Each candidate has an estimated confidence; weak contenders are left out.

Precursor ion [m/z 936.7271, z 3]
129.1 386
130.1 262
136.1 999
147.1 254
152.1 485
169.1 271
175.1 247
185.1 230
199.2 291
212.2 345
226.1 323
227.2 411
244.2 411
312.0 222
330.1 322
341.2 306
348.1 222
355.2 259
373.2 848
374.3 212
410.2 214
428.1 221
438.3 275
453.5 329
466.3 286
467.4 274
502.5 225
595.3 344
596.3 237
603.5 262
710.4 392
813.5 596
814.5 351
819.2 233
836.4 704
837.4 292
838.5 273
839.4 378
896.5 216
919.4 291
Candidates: no reliable match
Neutral mass: 2807.159 Da

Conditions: Sample species: Mus musculus. These spectra were measured on Orbitrap Fusion Lumos. Fragments were measured at unit resolution, so match them within 0.5 m/z.